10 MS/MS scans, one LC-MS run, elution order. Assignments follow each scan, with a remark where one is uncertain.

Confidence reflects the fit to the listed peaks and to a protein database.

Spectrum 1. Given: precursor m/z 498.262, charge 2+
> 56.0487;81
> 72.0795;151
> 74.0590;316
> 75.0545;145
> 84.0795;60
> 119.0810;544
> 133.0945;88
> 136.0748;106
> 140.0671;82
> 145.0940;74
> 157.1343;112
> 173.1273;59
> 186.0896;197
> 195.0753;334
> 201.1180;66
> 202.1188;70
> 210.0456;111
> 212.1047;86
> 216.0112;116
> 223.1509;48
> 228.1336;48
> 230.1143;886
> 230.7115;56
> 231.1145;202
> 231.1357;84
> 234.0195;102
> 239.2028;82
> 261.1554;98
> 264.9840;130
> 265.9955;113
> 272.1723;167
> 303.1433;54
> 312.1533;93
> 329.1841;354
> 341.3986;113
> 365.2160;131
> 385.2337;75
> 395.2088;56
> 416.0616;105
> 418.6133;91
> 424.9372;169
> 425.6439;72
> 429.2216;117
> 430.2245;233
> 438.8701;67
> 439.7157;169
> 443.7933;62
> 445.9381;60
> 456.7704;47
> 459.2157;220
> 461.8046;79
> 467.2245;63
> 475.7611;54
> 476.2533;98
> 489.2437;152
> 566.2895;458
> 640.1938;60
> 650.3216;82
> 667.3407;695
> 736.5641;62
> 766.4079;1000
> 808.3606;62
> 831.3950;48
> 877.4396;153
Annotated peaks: 72.0795 imm. V; 74.0590 a1; 136.0748 imm. Y; 202.1188 a2; 212.1047 b2-H2O; 228.1336 int(QV); 230.1143 b2; 312.1533 b3-NH3; 329.1841 b3; 430.2245 b4; 467.2245 y3; 566.2895 y4; 650.3216 y5-NH3; 667.3407 y5; 766.4079 y6; 877.4396 y7-NH3
Matches: {"TQVTVEYR": "95%"}
Explained intensity: 47%
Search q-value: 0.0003
Source protein: S-adenosylmethionine synthase (L484_022555, W9R8A3)

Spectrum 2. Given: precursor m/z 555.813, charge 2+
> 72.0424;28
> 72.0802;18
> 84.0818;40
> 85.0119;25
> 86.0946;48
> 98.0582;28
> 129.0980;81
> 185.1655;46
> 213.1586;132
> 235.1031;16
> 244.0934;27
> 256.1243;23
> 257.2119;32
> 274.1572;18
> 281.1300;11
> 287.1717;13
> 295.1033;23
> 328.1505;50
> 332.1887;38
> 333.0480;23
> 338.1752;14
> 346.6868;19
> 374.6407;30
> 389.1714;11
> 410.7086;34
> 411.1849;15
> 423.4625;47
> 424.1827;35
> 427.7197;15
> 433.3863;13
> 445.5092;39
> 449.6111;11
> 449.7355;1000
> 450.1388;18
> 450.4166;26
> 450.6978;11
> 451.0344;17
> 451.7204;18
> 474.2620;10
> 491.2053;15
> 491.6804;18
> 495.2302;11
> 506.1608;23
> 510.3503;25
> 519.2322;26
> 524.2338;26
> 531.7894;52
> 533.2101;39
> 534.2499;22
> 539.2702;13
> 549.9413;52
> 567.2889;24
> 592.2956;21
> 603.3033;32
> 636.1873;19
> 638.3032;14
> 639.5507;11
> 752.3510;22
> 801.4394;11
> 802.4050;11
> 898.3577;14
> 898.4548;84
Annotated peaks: 72.0802 imm. V; 86.0946 imm. L/I; 185.1655 a2; 213.1586 b2; 332.1887 y3; 449.7355 y9(2+); 474.2620 y5; 603.3033 y6; 898.4548 y9
Matches: {"LVPPTEAAANK": "85%", "anything else": "15%"}
Explained intensity: 52%
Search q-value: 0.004
Source protein: Ran-specific GTPase-activating protein 2 (L484_019435, W9S4T9)

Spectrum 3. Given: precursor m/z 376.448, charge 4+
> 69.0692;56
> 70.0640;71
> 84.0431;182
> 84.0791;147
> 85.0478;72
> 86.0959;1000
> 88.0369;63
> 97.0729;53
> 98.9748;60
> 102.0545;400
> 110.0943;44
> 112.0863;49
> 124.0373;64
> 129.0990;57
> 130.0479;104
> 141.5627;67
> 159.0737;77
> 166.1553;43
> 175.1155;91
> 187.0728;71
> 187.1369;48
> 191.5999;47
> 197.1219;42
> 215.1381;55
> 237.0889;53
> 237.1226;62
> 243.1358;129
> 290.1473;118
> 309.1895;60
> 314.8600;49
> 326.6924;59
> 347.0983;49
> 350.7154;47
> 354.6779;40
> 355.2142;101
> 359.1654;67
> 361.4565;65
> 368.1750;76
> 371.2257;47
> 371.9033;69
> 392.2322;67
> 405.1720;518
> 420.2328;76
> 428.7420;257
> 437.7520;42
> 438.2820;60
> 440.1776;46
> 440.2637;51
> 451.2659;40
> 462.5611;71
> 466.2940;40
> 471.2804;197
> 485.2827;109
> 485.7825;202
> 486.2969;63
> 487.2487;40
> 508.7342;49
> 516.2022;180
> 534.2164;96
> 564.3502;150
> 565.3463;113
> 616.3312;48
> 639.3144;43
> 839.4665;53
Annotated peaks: 84.0431 imm. E-H2O; 86.0959 imm. L/I; 102.0545 imm. E; 112.0863 imm. R-NH3; 175.1155 y1; 290.1473 y2; 355.2142 b6-H2O(2+); 371.2257 int(KIE); 405.1720 y3; 420.2328 b7-NH3(2+); 428.7420 b7(2+); 485.2827 b8(2+); 516.2022 y4-H2O; 534.2164 y4
Matches: {"KEEVKIEIEDDR": "90%"}
Explained intensity: 48%
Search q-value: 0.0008
Source protein: SHSP domain-containing protein (L484_000756, W9R7P7)

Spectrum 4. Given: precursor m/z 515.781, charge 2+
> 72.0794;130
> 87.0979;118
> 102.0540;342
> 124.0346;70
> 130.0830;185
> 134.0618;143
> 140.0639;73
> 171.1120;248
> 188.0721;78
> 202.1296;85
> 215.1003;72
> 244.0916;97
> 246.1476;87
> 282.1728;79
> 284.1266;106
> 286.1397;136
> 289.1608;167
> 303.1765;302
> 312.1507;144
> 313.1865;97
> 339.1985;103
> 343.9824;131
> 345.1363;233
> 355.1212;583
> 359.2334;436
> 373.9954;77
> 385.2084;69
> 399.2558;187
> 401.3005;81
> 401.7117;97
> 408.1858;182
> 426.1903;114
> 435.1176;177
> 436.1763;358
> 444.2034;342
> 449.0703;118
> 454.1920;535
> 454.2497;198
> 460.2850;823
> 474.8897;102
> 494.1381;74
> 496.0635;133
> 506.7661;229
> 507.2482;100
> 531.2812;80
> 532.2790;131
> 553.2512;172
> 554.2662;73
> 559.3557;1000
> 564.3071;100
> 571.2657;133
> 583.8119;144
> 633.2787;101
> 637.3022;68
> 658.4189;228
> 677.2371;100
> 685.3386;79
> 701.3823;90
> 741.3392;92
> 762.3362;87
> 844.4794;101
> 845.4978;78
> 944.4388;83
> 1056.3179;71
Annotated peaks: 72.0794 imm. V; 102.0540 a1; 244.0916 b3; 286.1397 int(GEV); 355.1212 b4-H2O; 359.2334 y3; 454.1920 b5-H2O; 460.2850 y4; 506.7661 precursor-H2O(2+); 553.2512 b6-H2O; 559.3557 y5; 571.2657 b6; 658.4189 y6; 844.4794 y8
Matches: {"EGGEVVTIAR": "99%"}
Explained intensity: 44%
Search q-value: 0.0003
Source protein: Quinone oxidoreductase-like protein (L484_020498, W9SPT9)

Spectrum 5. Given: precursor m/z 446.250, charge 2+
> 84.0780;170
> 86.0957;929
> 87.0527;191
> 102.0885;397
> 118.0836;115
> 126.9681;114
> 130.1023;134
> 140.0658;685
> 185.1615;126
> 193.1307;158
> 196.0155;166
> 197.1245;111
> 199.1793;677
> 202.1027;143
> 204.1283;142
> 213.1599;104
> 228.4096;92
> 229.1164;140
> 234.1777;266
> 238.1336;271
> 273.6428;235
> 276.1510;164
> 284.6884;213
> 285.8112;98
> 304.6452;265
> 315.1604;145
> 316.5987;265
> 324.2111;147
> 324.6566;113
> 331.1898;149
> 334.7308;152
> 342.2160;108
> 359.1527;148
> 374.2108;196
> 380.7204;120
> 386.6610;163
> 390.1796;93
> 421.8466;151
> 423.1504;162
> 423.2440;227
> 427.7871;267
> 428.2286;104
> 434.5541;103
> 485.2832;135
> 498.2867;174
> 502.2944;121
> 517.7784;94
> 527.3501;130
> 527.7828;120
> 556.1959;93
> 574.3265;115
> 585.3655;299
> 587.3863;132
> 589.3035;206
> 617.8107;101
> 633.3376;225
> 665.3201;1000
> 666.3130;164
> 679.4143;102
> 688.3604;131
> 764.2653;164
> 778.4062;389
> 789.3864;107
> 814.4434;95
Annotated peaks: 86.0957 imm. L/I; 199.1793 a2; 315.1604 y3-H2O; 324.6566 y6-NH3(2+); 665.3201 y6; 688.3604 b6; 778.4062 y7
Matches: {"LLGFQEGK": "85%", "anything else": "15%"}
Explained intensity: 26%
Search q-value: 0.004
Source protein: Uncharacterized protein (L484_019511, W9RBP9)

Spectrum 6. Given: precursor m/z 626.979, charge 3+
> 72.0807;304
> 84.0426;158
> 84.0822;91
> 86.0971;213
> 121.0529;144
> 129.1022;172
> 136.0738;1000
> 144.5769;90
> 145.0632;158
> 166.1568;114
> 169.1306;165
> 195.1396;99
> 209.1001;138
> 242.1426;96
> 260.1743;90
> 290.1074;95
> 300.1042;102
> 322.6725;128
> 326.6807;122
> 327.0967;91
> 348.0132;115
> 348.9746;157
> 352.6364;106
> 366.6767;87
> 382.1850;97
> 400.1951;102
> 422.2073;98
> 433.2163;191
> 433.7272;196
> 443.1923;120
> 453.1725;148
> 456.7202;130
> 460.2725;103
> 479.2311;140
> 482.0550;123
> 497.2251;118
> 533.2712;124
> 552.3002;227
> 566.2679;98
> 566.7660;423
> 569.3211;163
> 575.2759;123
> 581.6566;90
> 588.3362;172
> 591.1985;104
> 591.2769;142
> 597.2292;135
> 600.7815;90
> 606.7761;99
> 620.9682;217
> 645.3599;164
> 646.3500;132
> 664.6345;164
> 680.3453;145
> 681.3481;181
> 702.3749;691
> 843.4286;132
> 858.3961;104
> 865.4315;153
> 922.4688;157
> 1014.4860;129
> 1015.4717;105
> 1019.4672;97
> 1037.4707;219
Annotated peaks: 72.0807 imm. V; 84.0426 imm. E-H2O; 86.0971 imm. L/I; 129.1022 y1-H2O; 136.0738 imm. Y; 209.1001 int(HA); 382.1850 b3; 422.2073 b7(2+); 433.2163 y9(2+); 460.2725 y4; 479.2311 b8(2+); 552.3002 b5; 588.3362 y6; 591.2769 y12-H2O(2+); 620.9682 precursor-H2O(3+); 645.3599 y7; 680.3453 b6; 702.3749 y8; 843.4286 b7; 858.3961 b17-NH3(2+); 865.4315 y9; 922.4688 y10; 1014.4860 b9; 1019.4672 y11-NH3
Matches: {"LMHAVQYNGYGGGAEALK": "99%"}
Explained intensity: 50%
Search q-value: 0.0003
Source protein: Putative quinone-oxidoreductase-like protein (L484_015814, W9RLQ1)

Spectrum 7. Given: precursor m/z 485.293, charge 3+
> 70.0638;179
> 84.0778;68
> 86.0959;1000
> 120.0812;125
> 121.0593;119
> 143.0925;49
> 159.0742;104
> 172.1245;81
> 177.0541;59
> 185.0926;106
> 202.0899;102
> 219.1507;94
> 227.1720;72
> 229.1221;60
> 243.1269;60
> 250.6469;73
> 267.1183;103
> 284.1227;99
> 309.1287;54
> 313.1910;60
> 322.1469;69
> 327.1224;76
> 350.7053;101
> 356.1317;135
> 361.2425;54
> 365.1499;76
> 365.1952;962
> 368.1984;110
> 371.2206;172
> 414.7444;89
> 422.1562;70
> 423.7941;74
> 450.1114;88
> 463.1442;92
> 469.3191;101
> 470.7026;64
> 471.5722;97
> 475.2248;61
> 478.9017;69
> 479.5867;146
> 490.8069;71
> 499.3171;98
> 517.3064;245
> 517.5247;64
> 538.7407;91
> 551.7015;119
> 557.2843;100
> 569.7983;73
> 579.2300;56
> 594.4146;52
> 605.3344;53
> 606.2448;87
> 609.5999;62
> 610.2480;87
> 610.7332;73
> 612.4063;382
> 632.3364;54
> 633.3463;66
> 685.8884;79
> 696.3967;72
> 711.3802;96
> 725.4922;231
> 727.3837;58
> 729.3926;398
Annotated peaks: 70.0638 imm. P; 86.0959 imm. L/I; 159.0742 int(GT); 250.6469 y5-NH3(2+); 284.1227 int(PDA); 365.1952 y7(2+); 499.3171 b5; 517.3064 y5; 612.4063 b6; 632.3364 y6; 711.3802 y7-H2O; 725.4922 b7; 729.3926 y7
Matches: {"KLISGLIPDAGTIR": "90%"}
Explained intensity: 48%
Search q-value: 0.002
Source protein: Late embryogenesis abundant protein Lea14-A (L484_020339, W9RF40)

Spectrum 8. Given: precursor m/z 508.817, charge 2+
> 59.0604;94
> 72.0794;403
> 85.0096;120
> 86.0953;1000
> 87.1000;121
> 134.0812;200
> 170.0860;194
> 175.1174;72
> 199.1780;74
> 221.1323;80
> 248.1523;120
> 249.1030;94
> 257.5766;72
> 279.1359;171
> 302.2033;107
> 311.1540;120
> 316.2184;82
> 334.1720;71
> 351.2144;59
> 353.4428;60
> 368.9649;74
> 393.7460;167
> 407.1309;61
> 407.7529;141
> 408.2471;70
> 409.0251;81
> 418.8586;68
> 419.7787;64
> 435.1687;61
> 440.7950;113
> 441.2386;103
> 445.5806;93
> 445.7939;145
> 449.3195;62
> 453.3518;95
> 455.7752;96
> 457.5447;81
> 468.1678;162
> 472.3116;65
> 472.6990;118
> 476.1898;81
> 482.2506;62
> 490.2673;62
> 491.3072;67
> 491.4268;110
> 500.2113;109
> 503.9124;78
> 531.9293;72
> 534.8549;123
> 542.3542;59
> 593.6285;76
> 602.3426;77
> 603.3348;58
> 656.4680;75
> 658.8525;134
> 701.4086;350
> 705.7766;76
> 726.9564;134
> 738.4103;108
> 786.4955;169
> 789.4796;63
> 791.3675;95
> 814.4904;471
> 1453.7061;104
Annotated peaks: 72.0794 imm. V; 86.0953 imm. L/I; 87.1000 imm. L/I 13C; 316.2184 y3; 351.2144 b6(2+); 407.7529 b7(2+); 455.7752 b8-NH3(2+); 602.3426 b5; 701.4086 b6; 786.4955 a7; 814.4904 b7
Matches: {"RLFGQVLIA": "70%", "anything else": "30%"}

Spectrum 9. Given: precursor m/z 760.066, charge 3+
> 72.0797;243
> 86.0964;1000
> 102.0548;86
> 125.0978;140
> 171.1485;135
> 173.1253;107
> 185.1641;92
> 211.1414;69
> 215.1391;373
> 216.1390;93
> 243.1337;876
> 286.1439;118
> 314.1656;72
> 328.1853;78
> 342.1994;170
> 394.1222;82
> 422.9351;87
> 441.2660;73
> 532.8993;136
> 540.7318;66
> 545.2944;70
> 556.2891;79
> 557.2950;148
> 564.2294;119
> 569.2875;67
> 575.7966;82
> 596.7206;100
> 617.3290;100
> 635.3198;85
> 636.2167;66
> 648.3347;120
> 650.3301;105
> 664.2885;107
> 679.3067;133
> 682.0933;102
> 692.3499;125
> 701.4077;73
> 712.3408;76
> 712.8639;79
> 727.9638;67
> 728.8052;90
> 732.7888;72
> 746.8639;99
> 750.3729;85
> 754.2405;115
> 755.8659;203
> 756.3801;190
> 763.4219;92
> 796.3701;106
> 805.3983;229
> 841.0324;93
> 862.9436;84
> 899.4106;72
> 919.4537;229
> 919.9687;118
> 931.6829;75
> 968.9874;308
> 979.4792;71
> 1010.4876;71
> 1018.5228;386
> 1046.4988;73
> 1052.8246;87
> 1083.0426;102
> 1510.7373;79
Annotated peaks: 72.0797 imm. V; 86.0964 imm. L/I; 102.0548 imm. E; 215.1391 a2; 243.1337 b2; 328.1853 int(EVV); 342.1994 b3; 441.2660 b4; 545.2944 y5-H2O; 556.2891 b5; 575.7966 y11(2+); 712.3408 y14(2+); 746.8639 y15-H2O(2+); 755.8659 y15(2+); 763.4219 y7; 805.3983 y16(2+); 919.4537 y18(2+); 968.9874 y19(2+); 1018.5228 y20(2+); 1083.0426 y21(2+); 1510.7373 y15
Matches: {"IEVVDLVSEGSSGDKLSSSTLR": "90%"}
Explained intensity: 54%
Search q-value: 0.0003
Source protein: pantetheine-phosphate adenylyltransferase (L484_014601, W9QYS2)

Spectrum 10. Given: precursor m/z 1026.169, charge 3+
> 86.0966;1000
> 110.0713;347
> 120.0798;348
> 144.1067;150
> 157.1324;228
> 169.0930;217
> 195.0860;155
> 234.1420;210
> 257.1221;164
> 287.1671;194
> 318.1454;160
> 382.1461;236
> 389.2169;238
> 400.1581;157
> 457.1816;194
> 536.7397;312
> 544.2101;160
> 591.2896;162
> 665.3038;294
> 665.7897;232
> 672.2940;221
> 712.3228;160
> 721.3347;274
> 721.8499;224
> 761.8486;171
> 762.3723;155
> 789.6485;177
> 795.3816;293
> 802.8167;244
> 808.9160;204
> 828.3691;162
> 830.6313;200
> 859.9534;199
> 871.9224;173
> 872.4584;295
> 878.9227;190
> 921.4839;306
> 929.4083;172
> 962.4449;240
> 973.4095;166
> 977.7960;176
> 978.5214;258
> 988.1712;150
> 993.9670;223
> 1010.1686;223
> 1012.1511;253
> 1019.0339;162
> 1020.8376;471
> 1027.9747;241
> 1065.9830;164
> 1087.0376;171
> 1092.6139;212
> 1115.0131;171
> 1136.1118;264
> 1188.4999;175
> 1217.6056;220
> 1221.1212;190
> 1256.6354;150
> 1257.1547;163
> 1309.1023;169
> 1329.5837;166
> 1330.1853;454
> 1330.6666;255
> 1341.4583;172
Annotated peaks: 86.0966 imm. L/I; 110.0713 imm. H; 120.0798 imm. F; 234.1420 y2; 382.1461 b3-H2O; 389.2169 int(AFIG); 400.1581 b3; 457.1816 b4; 544.2101 b5; 712.3228 b13-H2O(2+); 721.3347 b13(2+); 761.8486 b14-H2O(2+); 828.3691 b15(2+); 859.9534 y18-H2O(2+); 929.4083 b17(2+); 1115.0131 b22(2+); 1188.4999 b23(2+); 1217.6056 y24(2+); 1309.1023 b26(2+); 1330.1853 y27-H2O(2+); 1330.6666 y27-NH3(2+)
Matches: {"DFHGSVEAFHVNTVDTTGAGDAFIGALLSK": "90%"}
Explained intensity: 37%
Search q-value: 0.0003
Source protein: fructokinase (L484_003616, W9RP12)

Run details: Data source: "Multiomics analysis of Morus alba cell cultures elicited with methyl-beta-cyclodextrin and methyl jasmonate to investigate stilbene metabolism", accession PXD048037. Taxon: Morus alba. Sample details: material: suspension culture cells; extract: total protein, phenol extraction, tryptic digest. The proteins had been digested by trypsin. Peptides were fragmented with CID and the spectra were recorded on 6550 iFunnel Q-TOF LC/MS.